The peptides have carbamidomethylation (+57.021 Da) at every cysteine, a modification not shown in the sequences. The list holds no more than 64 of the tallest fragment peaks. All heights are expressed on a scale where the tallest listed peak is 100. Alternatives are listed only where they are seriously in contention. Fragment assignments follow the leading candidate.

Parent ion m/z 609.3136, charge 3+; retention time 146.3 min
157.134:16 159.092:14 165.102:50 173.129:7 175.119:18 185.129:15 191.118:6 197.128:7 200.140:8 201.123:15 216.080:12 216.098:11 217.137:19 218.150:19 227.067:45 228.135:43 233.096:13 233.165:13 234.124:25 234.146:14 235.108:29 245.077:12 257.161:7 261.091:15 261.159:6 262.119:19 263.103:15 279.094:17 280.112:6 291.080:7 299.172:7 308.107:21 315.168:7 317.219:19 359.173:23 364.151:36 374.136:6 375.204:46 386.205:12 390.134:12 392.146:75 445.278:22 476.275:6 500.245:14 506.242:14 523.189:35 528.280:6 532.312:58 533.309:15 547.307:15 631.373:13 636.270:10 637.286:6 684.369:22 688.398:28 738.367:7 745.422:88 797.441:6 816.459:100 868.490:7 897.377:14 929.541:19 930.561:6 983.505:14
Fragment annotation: [(157.134, "int(LA-CO)"), (185.129, "int(LA)"), (200.140, "y2-H2O+"), (201.123, "y2-NH3+"), (216.098, "int(SGA)"), (218.150, "y2+"), (227.067, "b2-H2O+"), (228.135, "int(IN)"), (233.165, "int(FL-CO)"), (234.124, "int(NF-CO)"), (235.108, "int(DF-CO)"), (245.077, "b2+"), (261.159, "int(FL)"), (262.119, "int(NF)"), (263.103, "int(DF)"), (299.172, "int(LAGG)"), (315.168, "int(VSGA)"), (317.219, "y3+"), (359.173, "int(MIN)"), (364.151, "a3+"), (374.136, "b3-H2O+"), (375.204, "int(INF)"), (392.146, "b3+"), (445.278, "y5+"), (506.242, "int(FMIN)"), (523.189, "b4+"), (532.312, "y6+"), (631.373, "y7+"), (636.270, "b5+"), (688.398, "y8+"), (745.422, "y9+"), (816.459, "y10+"), (897.377, "b7+"), (929.541, "y11+")]
Possible identities:
1) (+42.01)-SDFMINFLAGGVSGAVAK - 0.99
Modified residues: acetylation on the N-terminus; Calculated monoisotopic mass: 1824.9080 Da; Bond coverage: 13 of 17; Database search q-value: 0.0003; Protein match: ADP/ATP translocase (ANT1, B8BR30); Residues: 2-19; Observed mass: 1824.919 Da; Stretches of unproven order: S1-D2, N6-F7, G14-A15, A17-K18

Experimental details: Sample details: organism: Thalassiosira pseudonana; strain: CCMP1335; material: whole cells; treatment: cobalt added (no zinc); time: log phase; medium: EDTA-buffered trace metal seawater medium. Cleavage enzyme: trypsin. Run on Q Exactive.